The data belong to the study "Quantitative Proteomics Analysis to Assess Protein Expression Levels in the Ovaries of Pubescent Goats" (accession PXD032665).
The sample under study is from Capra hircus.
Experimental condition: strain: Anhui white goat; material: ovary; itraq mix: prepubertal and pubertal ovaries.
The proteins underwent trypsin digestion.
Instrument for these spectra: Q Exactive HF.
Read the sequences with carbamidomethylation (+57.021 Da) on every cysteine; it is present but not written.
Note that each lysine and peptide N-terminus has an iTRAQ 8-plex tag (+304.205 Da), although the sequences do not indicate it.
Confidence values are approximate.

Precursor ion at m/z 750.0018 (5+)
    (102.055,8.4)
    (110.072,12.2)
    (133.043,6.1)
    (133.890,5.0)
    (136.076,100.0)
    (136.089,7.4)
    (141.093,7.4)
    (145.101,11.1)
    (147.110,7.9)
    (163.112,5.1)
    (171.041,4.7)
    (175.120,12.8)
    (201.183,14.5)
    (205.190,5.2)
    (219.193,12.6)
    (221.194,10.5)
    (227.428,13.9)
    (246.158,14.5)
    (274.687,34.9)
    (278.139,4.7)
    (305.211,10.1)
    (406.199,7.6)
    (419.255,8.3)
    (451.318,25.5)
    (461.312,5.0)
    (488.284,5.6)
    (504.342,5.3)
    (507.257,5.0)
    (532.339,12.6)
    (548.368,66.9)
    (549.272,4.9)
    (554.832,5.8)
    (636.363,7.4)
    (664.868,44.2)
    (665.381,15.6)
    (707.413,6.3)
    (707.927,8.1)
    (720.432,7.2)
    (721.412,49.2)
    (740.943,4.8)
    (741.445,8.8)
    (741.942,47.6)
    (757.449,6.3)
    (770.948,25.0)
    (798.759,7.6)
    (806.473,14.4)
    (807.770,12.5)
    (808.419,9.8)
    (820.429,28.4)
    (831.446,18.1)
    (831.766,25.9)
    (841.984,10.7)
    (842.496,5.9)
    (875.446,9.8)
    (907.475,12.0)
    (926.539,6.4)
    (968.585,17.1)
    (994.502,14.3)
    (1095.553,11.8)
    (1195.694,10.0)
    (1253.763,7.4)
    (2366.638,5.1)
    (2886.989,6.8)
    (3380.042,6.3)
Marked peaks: 451.318: y1+, 548.368: y2+, 274.687: y2++, 554.832: b5++, 636.363: b6++, 664.868: b7++, 721.412: b8++, 770.948: b9++, 806.473: b10++, 841.984: b11++, 807.770: b19+++, 831.446: b20+++, 102.055: Imm-E, 110.072: Imm-H, 133.043: Imm-C(cam), 136.076: Imm-Y, 305.211: whole tag
Proposed sequence: KEGGQYGLVAACAAGGQGHAMIVEAYPK (good, 90%)
Elemental formula: C144[13C]21H265N44[15N]3O47S2; Monoisotopic mass: 3744.9848 Da; Share of listed intensity explained: 48%; Backbone bonds with an ion: 11 of 27; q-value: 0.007; Protein: Trifunctional enzyme subunit beta, mitochondrial (HADHB, A0A452FZ72); Residues: 448-475; Protein's organism: Capra hircus